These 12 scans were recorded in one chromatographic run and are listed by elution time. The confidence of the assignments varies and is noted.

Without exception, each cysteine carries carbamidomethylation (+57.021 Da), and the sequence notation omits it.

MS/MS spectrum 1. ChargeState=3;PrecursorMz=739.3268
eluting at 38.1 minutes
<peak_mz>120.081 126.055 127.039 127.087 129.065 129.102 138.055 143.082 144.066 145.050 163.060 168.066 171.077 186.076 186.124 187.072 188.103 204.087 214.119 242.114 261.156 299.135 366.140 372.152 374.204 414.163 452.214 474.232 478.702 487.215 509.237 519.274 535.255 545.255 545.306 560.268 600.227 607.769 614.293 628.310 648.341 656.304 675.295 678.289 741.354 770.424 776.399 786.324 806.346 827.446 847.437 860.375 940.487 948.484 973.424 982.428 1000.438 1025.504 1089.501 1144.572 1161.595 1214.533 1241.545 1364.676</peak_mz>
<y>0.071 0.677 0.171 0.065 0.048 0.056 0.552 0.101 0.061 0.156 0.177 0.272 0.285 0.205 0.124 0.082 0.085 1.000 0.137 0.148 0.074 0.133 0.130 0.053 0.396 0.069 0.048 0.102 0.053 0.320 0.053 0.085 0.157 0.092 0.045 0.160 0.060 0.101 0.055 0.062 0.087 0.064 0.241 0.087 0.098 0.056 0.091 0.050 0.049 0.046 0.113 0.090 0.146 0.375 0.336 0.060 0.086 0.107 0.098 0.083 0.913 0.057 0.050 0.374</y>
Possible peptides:
- N(+1054.37)VTAQICIDK (strong, 90%)
Identified fragments: 129.102 is y1-H2O; 138.055 is oxonium HexNAc fragment; 144.066 is oxonium HexNAc fragment; 168.066 is oxonium HexNAc-2H2O; 186.076 is oxonium HexNAc-H2O; 186.124 is a2; 204.087 is oxonium HexNAc; 214.119 is b2; 366.140 is oxonium HexHexNAc; 535.255 is y4; 648.341 is y5; 776.399 is y6; 847.437 is y7; 948.484 is y8; 1161.595 is Y0; 1364.676 is Y1

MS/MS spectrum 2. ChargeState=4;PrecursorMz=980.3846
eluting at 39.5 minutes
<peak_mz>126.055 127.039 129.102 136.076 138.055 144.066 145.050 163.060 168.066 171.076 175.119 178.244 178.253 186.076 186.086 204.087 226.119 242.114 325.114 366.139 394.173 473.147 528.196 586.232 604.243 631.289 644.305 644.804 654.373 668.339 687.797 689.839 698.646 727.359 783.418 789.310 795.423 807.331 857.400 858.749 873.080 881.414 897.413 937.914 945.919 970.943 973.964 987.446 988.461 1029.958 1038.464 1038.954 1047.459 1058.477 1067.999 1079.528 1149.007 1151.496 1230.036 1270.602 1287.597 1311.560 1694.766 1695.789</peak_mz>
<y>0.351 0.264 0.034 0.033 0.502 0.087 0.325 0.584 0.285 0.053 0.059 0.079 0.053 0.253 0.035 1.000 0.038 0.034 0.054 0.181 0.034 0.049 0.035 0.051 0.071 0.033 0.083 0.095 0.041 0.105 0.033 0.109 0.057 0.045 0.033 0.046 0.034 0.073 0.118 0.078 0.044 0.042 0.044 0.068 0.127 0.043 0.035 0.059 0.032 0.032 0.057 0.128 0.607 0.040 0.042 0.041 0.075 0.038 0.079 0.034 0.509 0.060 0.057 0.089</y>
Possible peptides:
- CN(+2026.69)DTIPEDYETHQLR isolated at M+1 (strong, 90%)
Identified fragments: 136.076 is Imm-Y; 138.055 is oxonium HexNAc fragment; 144.066 is oxonium HexNAc fragment; 168.066 is oxonium HexNAc-2H2O; 175.119 is y1; 186.076 is oxonium HexNAc-H2O; 204.087 is oxonium HexNAc; 366.139 is oxonium HexHexNAc; 473.147 is b4-H2O; 528.196 is oxonium Hex2HexNAc; 586.232 is b5-H2O; 604.243 is b5; 644.305 is y10^2+; 644.804 is y10^2+ M+1; 654.373 is y5; 698.646 is Y1^3+; 783.418 is y6; 857.400 is y14-NH3^2+; 945.919 is Y0^2+; 1047.459 is Y1^2+; 1149.007 is Y2^2+; 1230.036 is Y3^2+; 1287.597 is y10

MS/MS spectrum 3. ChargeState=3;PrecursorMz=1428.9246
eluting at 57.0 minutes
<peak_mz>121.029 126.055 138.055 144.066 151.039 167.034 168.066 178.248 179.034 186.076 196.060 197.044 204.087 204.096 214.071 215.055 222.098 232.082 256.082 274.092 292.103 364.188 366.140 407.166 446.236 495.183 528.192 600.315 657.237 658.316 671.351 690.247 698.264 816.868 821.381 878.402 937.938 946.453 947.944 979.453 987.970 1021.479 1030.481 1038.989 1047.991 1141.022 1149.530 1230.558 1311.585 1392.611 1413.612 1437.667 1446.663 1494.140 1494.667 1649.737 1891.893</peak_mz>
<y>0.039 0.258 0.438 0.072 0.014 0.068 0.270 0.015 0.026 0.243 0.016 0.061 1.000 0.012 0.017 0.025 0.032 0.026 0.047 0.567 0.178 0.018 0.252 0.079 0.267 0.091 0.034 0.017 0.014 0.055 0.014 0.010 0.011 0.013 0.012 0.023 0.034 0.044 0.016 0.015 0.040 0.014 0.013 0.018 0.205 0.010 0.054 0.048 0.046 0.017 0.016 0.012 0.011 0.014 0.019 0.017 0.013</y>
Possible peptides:
- TVYVHANQTGYPDPSSR with an N-glycan of about 2393 Da, composition not settled (strong, 90%)
Identified fragments: 138.055 is oxonium HexNAc fragment; 144.066 is oxonium HexNAc fragment; 168.066 is oxonium HexNAc-2H2O; 186.076 is oxonium HexNAc-H2O; 204.087 is oxonium HexNAc; 274.092 is oxonium NeuAc-H2O; 292.103 is oxonium NeuAc; 364.188 is b3; 366.140 is oxonium HexHexNAc; 446.236 is y4; 528.192 is oxonium Hex2HexNAc; 600.315 is b5; 657.237 is oxonium HexHexNAcNeuAc; 658.316 is y6; 671.351 is b6; 821.381 is y7; 878.402 is y8; 946.453 is Y0^2+; 979.453 is y9; 1047.991 is Y1^2+; 1149.530 is Y2^2+; 1230.558 is Y3^2+; 1311.585 is Y4^2+; 1392.611 is Y5^2+; 1446.663 is b13; 1891.893 is Y0

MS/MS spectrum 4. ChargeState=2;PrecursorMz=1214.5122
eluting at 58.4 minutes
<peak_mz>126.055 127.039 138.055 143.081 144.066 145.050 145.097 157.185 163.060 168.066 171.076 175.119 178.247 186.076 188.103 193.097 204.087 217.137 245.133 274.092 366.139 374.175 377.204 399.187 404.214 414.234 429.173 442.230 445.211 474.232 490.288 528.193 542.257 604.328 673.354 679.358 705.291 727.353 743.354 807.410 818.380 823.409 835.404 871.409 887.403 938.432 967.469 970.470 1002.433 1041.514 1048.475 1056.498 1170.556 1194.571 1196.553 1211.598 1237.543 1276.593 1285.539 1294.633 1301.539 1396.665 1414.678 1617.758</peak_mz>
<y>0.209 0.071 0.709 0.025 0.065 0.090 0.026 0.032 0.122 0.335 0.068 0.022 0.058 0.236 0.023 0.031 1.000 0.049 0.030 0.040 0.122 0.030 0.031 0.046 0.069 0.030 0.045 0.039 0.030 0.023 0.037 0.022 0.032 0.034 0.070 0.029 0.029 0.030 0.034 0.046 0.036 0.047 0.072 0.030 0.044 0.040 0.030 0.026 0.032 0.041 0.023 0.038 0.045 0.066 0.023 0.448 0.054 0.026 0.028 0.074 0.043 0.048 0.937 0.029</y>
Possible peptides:
- MLEAYN(+1216.42)LTEK (strong, 90%)
Identified fragments: 138.055 is oxonium HexNAc fragment; 144.066 is oxonium HexNAc fragment; 168.066 is oxonium HexNAc-2H2O; 186.076 is oxonium HexNAc-H2O; 204.087 is oxonium HexNAc; 217.137 is a2; 245.133 is b2; 366.139 is oxonium HexHexNAc; 374.175 is b3; 377.204 is y3; 445.211 is b4; 490.288 is y4; 528.193 is oxonium Hex2HexNAc; 604.328 is y5; 705.291 is b6-NH3; 807.410 is a7; 818.380 is b7-NH3; 835.404 is b7; 967.469 is y8; 1048.475 is b9-NH3; 1211.598 is Y0; 1414.678 is Y1; 1617.758 is Y2

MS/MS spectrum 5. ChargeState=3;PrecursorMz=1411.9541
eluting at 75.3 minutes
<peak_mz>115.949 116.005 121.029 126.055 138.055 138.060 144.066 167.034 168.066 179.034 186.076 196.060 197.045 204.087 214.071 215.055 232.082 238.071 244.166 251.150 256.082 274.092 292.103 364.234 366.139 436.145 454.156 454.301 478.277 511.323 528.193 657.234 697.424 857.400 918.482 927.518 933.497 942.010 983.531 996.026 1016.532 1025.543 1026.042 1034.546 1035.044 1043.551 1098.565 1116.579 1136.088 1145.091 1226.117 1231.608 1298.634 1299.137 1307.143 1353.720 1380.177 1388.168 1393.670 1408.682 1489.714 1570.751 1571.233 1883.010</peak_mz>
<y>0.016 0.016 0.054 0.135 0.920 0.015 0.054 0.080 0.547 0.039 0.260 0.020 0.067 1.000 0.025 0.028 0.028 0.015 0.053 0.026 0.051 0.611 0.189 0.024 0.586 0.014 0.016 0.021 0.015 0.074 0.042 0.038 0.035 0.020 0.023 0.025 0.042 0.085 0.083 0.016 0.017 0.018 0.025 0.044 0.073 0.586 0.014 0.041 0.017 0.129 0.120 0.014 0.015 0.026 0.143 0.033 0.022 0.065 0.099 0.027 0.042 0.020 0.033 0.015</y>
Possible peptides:
- LHINHNN(+2350.83)LTESVGPLPK (strong, 90%)
Identified fragments: 138.055 is oxonium HexNAc fragment; 144.066 is oxonium HexNAc fragment; 168.066 is oxonium HexNAc-2H2O; 186.076 is oxonium HexNAc-H2O; 204.087 is oxonium HexNAc; 244.166 is y2; 251.150 is b2; 274.092 is oxonium NeuAc-H2O; 292.103 is oxonium NeuAc; 364.234 is b3; 366.139 is oxonium HexHexNAc; 454.301 is y4; 478.277 is b4; 511.323 is y5; 528.193 is oxonium Hex2HexNAc; 657.234 is oxonium HexHexNAcNeuAc; 697.424 is y7; 927.518 is y9; 942.010 is Y0^2+; 1043.551 is Y1^2+; 1116.579 is Y1+Fuc^2+; 1145.091 is Y2^2+; 1226.117 is Y3^2+; 1307.143 is Y4^2+; 1388.168 is Y5^2+; 1883.010 is Y0

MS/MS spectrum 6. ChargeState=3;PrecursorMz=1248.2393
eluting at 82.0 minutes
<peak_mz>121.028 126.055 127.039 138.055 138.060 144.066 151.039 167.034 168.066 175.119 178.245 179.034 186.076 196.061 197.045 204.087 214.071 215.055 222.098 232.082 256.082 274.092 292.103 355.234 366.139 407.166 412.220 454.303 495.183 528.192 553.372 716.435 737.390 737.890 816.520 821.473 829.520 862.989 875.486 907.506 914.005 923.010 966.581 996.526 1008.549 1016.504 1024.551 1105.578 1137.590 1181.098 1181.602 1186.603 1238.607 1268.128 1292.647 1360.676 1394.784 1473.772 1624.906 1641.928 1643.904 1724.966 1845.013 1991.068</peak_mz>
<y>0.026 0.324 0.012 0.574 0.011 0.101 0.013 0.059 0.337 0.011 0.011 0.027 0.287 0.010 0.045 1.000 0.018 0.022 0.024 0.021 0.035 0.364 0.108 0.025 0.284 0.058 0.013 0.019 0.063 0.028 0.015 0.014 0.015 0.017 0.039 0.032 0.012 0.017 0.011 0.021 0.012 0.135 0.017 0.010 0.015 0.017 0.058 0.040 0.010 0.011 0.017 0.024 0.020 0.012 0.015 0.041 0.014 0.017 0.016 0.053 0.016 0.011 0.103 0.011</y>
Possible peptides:
- LLQVVYLHSNN(+2100.76)ITK (strong, 90%)
Identified fragments: 138.055 is oxonium HexNAc fragment; 144.066 is oxonium HexNAc fragment; 168.066 is oxonium HexNAc-2H2O; 186.076 is oxonium HexNAc-H2O; 204.087 is oxonium HexNAc; 274.092 is oxonium NeuAc-H2O; 292.103 is oxonium NeuAc; 355.234 is b3; 366.139 is oxonium HexHexNAc; 454.303 is b4; 528.192 is oxonium Hex2HexNAc; 553.372 is b5; 716.435 is b6; 737.390 is Y3^3+; 821.473 is Y0^2+; 829.520 is b7; 923.010 is Y1^2+; 966.581 is b8; 1024.551 is Y2^2+; 1105.578 is Y3^2+; 1186.603 is Y4^2+; 1394.784 is b12; 1641.928 is Y0; 1845.013 is Y1; 1991.068 is Y1+Fuc

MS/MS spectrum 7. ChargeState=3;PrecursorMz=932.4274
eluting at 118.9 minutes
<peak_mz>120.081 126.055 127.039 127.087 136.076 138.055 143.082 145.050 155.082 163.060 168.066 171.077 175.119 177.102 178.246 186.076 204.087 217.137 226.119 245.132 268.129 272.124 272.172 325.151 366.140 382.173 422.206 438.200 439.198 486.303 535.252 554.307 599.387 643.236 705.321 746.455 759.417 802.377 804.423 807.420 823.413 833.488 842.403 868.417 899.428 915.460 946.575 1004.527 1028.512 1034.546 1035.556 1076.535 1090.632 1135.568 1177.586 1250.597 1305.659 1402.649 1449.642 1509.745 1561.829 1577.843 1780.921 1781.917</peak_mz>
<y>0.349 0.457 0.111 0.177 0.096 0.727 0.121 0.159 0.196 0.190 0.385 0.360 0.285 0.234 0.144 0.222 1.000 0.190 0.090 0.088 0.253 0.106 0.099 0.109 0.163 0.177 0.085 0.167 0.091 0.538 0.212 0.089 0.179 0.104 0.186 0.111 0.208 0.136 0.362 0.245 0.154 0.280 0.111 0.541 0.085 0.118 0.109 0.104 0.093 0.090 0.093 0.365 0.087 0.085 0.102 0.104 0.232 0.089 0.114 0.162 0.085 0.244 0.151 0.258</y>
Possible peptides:
- MIEN(+1216.42)GSLSFLPTLR isolated at M+1 (strong, 90%)
Identified fragments: 120.081 is Imm-F; 138.055 is oxonium HexNAc fragment; 168.066 is oxonium HexNAc-2H2O; 175.119 is y1; 186.076 is oxonium HexNAc-H2O; 204.087 is oxonium HexNAc; 217.137 is a2; 245.132 is b2; 366.140 is oxonium HexHexNAc; 486.303 is y4; 599.387 is y5; 746.455 is y6; 833.488 is y7; 946.575 is y8; 1090.632 is y10; 1577.843 is Y0; 1780.921 is Y1; 1781.917 is Y1 M+1

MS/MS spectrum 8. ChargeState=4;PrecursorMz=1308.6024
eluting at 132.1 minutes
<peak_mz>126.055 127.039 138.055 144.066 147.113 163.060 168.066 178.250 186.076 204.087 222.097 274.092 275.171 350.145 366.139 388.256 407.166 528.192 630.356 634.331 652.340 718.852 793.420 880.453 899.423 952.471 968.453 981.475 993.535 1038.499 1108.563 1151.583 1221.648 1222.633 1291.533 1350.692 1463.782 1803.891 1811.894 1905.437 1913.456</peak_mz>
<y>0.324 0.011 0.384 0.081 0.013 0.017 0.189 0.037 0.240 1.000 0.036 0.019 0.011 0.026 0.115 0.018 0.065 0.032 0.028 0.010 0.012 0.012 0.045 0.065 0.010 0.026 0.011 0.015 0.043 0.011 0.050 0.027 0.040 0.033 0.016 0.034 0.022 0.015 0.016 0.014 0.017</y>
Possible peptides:
- LSHNSLTNNGLASNTFNSSSLLELDLSYNQLQK carrying about 1607 Da of N-glycan of unsettled composition, taking the precursor as the M+2 isotope peak (strong, 90%)
Identified fragments: 138.055 is oxonium HexNAc fragment; 144.066 is oxonium HexNAc fragment; 147.113 is y1; 168.066 is oxonium HexNAc-2H2O; 186.076 is oxonium HexNAc-H2O; 204.087 is oxonium HexNAc; 275.171 is y2; 366.139 is oxonium HexHexNAc; 388.256 is y3; 528.192 is oxonium Hex2HexNAc; 630.356 is y5; 634.331 is b6-H2O; 652.340 is b6; 793.420 is y6; 880.453 is y7; 981.475 is b9; 993.535 is y8; 1038.499 is b10; 1108.563 is y9; 1151.583 is b11; 1221.648 is y10; 1350.692 is y11; 1463.782 is y12; 1811.894 is Y0^2+; 1913.456 is Y1^2+

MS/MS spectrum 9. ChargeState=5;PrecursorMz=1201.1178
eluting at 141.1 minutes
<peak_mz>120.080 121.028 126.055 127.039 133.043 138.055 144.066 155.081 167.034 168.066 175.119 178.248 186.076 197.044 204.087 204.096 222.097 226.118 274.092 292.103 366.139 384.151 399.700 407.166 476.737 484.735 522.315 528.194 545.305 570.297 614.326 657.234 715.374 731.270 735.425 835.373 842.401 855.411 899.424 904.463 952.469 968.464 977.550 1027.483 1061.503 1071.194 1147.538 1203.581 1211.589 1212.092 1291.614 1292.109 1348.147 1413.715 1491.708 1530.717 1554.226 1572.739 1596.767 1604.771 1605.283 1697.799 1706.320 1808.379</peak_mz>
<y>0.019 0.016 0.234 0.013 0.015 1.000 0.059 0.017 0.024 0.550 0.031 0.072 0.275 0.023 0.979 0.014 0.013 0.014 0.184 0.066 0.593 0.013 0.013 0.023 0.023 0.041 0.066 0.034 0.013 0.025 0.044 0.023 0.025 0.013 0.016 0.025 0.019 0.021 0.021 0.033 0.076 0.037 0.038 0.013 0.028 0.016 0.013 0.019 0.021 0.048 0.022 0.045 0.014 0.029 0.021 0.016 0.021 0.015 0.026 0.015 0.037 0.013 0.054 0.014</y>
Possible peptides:
- INGTQICPNDLVAFHDFSSDLENVPHLR carrying about 2791 Da of N-glycan of unsettled composition, taking the precursor as the M+2 isotope peak (strong, 90%)
Identified fragments: 120.080 is Imm-F; 133.043 is Imm-C(cam); 138.055 is oxonium HexNAc fragment; 144.066 is oxonium HexNAc fragment; 168.066 is oxonium HexNAc-2H2O; 175.119 is y1; 186.076 is oxonium HexNAc-H2O; 204.087 is oxonium HexNAc; 366.139 is oxonium HexHexNAc; 522.315 is y4; 528.194 is oxonium Hex2HexNAc; 735.425 is y6; 977.550 is y8; 1211.589 is y21^2+; 1212.092 is y21^2+ M+1; 1291.614 is y22^2+; 1292.109 is y22^2+ M+1; 1348.147 is y23^2+; 1413.715 is y12; 1604.771 is Y0^2+; 1605.283 is Y0^2+ M+1; 1706.320 is Y1^2+

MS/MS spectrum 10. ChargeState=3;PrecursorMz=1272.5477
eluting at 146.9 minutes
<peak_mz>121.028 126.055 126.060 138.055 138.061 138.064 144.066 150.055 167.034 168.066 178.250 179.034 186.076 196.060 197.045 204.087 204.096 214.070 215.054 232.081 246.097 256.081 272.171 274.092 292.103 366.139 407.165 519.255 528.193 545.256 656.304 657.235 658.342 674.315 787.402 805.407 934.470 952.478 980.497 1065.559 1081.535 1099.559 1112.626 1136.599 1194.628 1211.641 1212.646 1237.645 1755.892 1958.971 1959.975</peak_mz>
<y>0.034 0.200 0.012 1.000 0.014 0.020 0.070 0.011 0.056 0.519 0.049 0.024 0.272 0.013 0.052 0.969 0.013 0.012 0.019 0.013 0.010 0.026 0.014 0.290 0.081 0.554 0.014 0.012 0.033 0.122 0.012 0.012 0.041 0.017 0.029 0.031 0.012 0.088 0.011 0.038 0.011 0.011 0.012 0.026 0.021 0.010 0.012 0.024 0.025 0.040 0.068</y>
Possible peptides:
- YLGNATAIFFLPDEGK with an N-glycan of about 2060 Da, composition not settled (strong, 90%)
Identified fragments: 138.055 is oxonium HexNAc fragment; 144.066 is oxonium HexNAc fragment; 168.066 is oxonium HexNAc-2H2O; 186.076 is oxonium HexNAc-H2O; 204.087 is oxonium HexNAc; 274.092 is oxonium NeuAc-H2O; 292.103 is oxonium NeuAc; 366.139 is oxonium HexHexNAc; 519.255 is b5; 528.193 is oxonium Hex2HexNAc; 545.256 is y5; 657.235 is oxonium HexHexNAcNeuAc; 658.342 is y6; 674.315 is b7-NH3; 787.402 is b8-NH3; 805.407 is y7; 934.470 is b9-NH3; 952.478 is y8; 1065.559 is y9; 1081.535 is b10-NH3; 1136.599 is y10; 1194.628 is b11-NH3; 1211.641 is b11; 1212.646 is b11 M+1; 1237.645 is y11; 1755.892 is Y0; 1958.971 is Y1; 1959.975 is Y1 M+1

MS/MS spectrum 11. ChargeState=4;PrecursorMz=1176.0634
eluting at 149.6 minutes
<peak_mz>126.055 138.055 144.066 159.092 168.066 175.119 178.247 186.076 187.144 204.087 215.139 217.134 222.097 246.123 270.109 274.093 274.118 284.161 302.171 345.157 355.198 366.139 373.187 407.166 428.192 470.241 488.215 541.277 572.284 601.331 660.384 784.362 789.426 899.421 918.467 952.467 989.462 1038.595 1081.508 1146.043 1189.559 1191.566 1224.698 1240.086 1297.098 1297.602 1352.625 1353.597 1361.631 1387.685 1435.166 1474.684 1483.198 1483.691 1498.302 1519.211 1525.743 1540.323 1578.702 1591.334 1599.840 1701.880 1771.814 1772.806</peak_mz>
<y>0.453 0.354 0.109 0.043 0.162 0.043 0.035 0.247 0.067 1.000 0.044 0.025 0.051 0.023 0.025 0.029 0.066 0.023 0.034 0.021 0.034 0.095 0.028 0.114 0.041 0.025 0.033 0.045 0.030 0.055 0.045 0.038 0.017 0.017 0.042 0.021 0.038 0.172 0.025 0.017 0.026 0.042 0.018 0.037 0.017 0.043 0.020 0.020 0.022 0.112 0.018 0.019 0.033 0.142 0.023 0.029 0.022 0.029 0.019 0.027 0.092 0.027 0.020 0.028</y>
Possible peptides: unassigned

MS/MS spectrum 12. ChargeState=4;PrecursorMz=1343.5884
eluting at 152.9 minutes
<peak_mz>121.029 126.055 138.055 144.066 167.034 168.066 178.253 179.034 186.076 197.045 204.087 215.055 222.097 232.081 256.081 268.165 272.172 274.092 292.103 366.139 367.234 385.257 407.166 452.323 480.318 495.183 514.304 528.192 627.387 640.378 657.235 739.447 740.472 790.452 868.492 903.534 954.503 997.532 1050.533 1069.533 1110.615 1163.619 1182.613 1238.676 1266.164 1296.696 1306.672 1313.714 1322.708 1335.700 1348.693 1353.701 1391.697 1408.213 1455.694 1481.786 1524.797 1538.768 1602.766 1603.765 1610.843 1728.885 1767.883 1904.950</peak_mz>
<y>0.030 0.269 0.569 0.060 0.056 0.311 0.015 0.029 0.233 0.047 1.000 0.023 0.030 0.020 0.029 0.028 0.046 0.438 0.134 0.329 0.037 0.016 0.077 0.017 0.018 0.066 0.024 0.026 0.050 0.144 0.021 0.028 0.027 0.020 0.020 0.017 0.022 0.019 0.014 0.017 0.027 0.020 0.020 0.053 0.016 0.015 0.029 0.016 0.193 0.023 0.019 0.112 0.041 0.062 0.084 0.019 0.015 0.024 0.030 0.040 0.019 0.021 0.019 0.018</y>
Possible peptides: unknown

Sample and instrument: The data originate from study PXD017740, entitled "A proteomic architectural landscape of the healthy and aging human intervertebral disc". This sample is of Homo sapiens origin. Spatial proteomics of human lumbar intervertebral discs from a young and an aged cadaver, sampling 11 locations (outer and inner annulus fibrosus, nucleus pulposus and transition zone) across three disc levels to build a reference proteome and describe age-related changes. Pulverised disc tissue extracted with 4M GuHCl, ethanol precipitated, reduced/alkylated, trypsin/LysC digested, high-pH reversed-phase fractionated into 4 fractions; nanoLC C18 50 cm, Orbitrap Fusion Lumos, positive DDA, HCD, label-free MaxQuant LFQ. Protein cleavage by trypsin. The spectra come from Orbitrap Fusion Lumos, and fragmentation was by HCD.